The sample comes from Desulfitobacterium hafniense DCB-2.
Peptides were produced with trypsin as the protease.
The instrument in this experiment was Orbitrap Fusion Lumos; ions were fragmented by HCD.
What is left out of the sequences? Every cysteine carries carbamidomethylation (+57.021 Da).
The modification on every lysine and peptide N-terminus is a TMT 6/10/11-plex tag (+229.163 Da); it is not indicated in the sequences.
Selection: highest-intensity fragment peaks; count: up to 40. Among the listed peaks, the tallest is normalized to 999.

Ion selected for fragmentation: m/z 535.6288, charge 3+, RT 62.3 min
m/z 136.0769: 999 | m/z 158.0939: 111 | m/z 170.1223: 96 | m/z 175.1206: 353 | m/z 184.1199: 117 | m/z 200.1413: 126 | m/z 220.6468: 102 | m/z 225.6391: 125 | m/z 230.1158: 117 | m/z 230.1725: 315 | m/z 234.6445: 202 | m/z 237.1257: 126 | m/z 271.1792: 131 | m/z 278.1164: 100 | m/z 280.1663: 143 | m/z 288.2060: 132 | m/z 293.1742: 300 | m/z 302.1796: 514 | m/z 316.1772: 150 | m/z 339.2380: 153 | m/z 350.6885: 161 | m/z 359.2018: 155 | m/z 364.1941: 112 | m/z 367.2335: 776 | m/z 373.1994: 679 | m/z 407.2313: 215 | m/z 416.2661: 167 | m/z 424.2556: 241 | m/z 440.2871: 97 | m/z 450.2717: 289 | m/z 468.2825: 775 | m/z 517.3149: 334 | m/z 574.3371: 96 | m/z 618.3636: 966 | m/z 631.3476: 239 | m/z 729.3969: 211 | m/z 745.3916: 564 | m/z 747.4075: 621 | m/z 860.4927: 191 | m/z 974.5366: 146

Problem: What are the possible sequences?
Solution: HTYNLETTQIR [confident]

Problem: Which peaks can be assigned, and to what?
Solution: 136.0769 -> imm Y | 158.0939 -> y1-NH3 | 175.1206 -> y1 | 184.1199 -> b1 2+ | 225.6391 -> b2-H2O 2+ | 230.1158 -> internal TQ | 230.1725 -> whole tag | 234.6445 -> b2 2+ | 271.1792 -> y2-NH3 | 278.1164 -> internal YN | 288.2060 -> y2 | 316.1772 -> b3 2+ | 339.2380 -> a1 | 364.1941 -> b4-H2O 2+ | 367.2335 -> b1 | 373.1994 -> b4 2+ | 416.2661 -> y3 | 440.2871 -> a2 | 450.2717 -> b2-H2O | 468.2825 -> b2 | 517.3149 -> y4 | 618.3636 -> y5 | 631.3476 -> b3 | 729.3969 -> y6-H2O | 745.3916 -> b4 | 747.4075 -> y6 | 860.4927 -> y7 | 974.5366 -> y8